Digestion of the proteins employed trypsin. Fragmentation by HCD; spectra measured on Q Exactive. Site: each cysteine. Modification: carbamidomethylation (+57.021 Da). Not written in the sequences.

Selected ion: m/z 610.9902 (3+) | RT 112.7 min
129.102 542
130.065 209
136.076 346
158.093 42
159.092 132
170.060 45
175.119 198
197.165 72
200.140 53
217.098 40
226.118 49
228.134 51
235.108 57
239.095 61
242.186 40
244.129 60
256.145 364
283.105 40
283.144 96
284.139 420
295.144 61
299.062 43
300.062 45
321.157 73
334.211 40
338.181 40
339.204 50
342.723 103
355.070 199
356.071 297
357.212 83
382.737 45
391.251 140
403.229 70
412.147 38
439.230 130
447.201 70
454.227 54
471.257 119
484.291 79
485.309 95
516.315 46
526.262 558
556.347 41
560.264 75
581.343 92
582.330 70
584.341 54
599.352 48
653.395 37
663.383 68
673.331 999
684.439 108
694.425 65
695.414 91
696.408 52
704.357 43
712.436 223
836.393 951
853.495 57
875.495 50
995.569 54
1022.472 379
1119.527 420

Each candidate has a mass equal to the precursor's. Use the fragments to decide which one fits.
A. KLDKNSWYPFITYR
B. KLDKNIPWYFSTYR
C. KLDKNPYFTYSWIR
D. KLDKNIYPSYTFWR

KLDKNIPWYFSTYR, candidate B.

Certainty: firm
Peak annotations:
- y5, 673.331
- y6, 836.393
- y4, 526.262
- int PW, 284.139
- y8, 1119.527
- y7, 1022.472
- int PW-CO, 256.145
- immonium Y, 136.076
- b6, 712.436
- y1, 175.119
- immonium W, 159.092
- y3, 439.230
- int LDKN, 471.257
- a6, 684.439
- b4, 485.309
- b5-H2O, 581.343
- b6-NH3, 695.414
- b3, 357.212
- y8++, 560.264
- y2-NH3, 321.157
- b5-NH3, 582.330
- int PWY, 447.201
- b6-H2O, 694.425
- int DK, 244.129
- int FS, 235.108
- b8, 995.569
- int NI-CO, 200.140
- int NI, 228.134
- b3-H2O, 339.204
- b5, 599.352
- y1-NH3, 158.093
- int FS-H2O, 217.098
- b2, 242.186
- y2, 338.181